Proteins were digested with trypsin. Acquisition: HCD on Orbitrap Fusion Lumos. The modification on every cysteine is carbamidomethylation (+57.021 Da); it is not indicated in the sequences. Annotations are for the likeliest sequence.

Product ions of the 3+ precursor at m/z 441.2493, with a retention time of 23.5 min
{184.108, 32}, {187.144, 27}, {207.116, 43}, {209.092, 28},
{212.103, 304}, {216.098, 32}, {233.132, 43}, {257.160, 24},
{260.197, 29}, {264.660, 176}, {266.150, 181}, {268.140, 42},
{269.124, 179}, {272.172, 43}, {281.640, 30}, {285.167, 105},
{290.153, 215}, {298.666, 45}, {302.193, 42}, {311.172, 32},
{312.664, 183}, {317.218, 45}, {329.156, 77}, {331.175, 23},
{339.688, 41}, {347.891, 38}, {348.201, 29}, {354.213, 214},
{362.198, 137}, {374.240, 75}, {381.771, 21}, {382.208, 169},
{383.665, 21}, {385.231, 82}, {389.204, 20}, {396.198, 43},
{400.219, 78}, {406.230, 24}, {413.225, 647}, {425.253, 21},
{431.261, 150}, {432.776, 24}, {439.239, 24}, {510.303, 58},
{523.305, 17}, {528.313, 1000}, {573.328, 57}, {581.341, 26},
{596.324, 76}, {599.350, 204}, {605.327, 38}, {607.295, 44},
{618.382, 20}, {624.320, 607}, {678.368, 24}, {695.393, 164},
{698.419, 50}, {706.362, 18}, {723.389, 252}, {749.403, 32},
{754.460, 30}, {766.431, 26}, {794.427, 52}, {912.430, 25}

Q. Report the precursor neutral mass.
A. Mass (neutral) 1320.726 Da, computed as (m/z − 1.00728) × 3.

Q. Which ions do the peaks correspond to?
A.
m/z 260.197: y2
m/z 317.218: y3
m/z 374.240: y4
m/z 431.261: y5
m/z 528.313: y6
m/z 264.660: y6^2+
m/z 599.350: y7
m/z 698.419: y8
m/z 285.167: b2
m/z 413.225: b3
m/z 207.116: b3^2+
m/z 624.320: b5
m/z 312.664: b5^2+
m/z 723.389: b6
m/z 362.198: b6^2+
m/z 794.427: b7
m/z 268.140: b2-NH3
m/z 396.198: b3-NH3
m/z 607.295: b5-NH3
m/z 706.362: b6-NH3
m/z 389.204: b7-NH3^2+
m/z 385.231: a3
m/z 596.324: a5
m/z 695.393: a6
m/z 766.431: a7
m/z 184.108: internal-PN-CO
m/z 212.103: internal-PN
m/z 269.124: internal-PGGG
m/z 311.172: internal-PNV
m/z 382.208: internal-PNVA

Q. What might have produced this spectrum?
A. RQQPNVAPGGGLK [secure]

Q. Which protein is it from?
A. Chitin synthase (CTHT_0051660, G0SDG1, Chaetomium thermophilum), residues 115 to 127.

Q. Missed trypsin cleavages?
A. 1 in total, after R1.

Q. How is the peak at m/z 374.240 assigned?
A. m/z 374.240 is identified as y4, representing the last 4 residues (GGLK), charge 1+.

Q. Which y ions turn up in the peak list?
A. y2, y3, y4, y5, y6, y7 and y8.